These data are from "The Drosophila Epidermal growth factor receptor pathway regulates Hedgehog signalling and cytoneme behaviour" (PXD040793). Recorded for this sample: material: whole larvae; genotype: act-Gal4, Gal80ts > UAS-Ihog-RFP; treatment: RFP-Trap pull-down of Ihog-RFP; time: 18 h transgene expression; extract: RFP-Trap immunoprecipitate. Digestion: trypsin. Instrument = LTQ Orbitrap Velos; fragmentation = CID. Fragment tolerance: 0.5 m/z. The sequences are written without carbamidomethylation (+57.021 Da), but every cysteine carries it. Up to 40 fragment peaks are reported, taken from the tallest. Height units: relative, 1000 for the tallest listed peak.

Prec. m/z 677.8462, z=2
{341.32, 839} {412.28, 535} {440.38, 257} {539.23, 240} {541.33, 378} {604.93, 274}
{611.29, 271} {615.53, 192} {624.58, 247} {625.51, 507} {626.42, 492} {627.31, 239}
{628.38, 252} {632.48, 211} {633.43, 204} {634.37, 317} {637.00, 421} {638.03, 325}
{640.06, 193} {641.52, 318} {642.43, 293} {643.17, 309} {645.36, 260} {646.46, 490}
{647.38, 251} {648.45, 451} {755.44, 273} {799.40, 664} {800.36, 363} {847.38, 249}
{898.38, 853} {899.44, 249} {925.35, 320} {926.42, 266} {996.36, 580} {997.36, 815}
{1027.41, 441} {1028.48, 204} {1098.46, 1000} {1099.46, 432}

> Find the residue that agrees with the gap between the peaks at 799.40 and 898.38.
The gap comes to 98.98. The residue that fits is valine (V), residue mass 99.07.

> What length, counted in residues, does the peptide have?
12 amino acid residues.

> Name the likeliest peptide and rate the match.
1) QKAEVEEEAPPK (very strong, 99%)

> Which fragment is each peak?
341.32 y3+, 412.28 y4+, 541.33 y5+, 799.40 y7+, 898.38 y8+, 1027.41 y9+, 1098.46 y10+, 440.38 b4-NH3+, 539.23 b5-NH3+, 604.93 b11++ or y11-H2O++, 800.36 y7+ M+1, 899.44 y8+ M+1, 1028.48 y9+ M+1, 1099.46 y10+ M+1

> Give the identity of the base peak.
Peak m/z 1098.46 -> y10+: the last 10 residues (AEVEEEAPPK), charge 1+.

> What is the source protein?
CG12909 protein (CG12909, A0AP71), residues 174 to 185; it is shared, with other genes numbering 1.

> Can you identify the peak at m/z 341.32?
You are looking at y3+ at m/z 341.32, which corresponds to the last 3 residues (PPK), charge 1+.

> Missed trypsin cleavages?
1 skipped, after K2.